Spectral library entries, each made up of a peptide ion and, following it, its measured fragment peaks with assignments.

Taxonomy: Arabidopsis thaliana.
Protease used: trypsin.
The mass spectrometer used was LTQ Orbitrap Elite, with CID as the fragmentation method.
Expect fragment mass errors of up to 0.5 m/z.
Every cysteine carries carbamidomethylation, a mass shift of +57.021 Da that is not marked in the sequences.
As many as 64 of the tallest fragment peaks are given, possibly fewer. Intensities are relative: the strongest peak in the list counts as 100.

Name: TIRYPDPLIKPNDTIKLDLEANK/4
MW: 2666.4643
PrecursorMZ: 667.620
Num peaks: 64
211.24 3
226.01 5
244.15 2
332.28 2 y3
422.24 3
455.65 3
465.77 4
534.52 2 b4
556.39 2 y5-H2O
573.18 13 y10 2+
574.32 6
598.40 2
603.53 8
604.42 5
609.23 2
635.95 8
637.16 2
639.79 4
641.85 100 y17 3+
642.77 3
650.38 3
652.47 2
659.44 4
674.93 2
689.39 5 y6
690.38 4
699.66 3
727.83 2
736.13 6
737.05 15
746.49 78 b6
747.49 30 b6 isotope
748.58 9
754.87 2
763.30 9
778.66 3
779.74 4
782.76 4
787.32 2
791.66 3
795.89 2
797.65 2
800.25 6
801.17 7
802.55 13 y7
803.62 8 y7 isotope
804.82 5
815.71 3
841.50 2
848.04 4
856.52 12 y15 2+ or y22 3+
857.18 3
870.20 2
879.71 2
930.45 2
933.95 3
934.80 3
956.79 4
962.07 3
992.69 4
993.89 3
1069.69 7 b9
1070.63 8
1071.76 4
Match probability: 0.99